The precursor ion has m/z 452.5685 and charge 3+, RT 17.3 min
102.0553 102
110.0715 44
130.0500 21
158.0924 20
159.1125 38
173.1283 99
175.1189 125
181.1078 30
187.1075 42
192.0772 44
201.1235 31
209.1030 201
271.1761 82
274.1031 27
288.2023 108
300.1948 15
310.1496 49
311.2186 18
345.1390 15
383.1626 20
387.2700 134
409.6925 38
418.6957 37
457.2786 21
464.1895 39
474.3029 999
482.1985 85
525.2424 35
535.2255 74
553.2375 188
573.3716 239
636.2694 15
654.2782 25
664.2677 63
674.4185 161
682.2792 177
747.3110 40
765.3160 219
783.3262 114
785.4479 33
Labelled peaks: y1 +R (175.1189), y2 +I (288.2023), y3 +V (387.2700), y4 +S (474.3029), y5 +V (573.3716), y6 +T (674.4185), b2 +AH (209.1030), b3 +T (310.1496), b5 +GD (482.1985), b6 +A (553.2375), b7 +E (682.2792), b8 +T (783.3262), y1-NH3 (158.0924), y2-NH3 (271.1761), y4-NH3 (457.2786), y7-H2O (785.4479), b5-H2O (464.1895), b6-H2O (535.2255), b7-H2O (664.2677), b8-H2O (765.3160), b8-H2O++ (383.1626), a2 (181.1078), a6 (525.2424), internal-VS-CO (159.1125), internal-TV-CO (173.1283), internal-VS (187.1075), internal-TV (201.1235), internal-TGD (274.1031), internal-TGDA (345.1390), imm. E (102.0553), imm. H (110.0715)
Top hit: AHTGDAETVSVIR, probability 99%
Elemental formula: C56H94N18O21
Precursor mass error: -0.3 ppm
Matched intensity: 93%
Backbone bonds with an ion: 10 of 12

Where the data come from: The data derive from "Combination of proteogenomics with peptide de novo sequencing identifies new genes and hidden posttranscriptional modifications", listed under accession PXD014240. organism=Sordaria macrospora. Sample details: strain: R19027 (wild type); genotype: wild type; genome: PRJNA391581; material: mycelium; time: 7 days; medium: BMM liquid medium; method: trypsin digestion, pH 8. The digest was prepared with trypsin.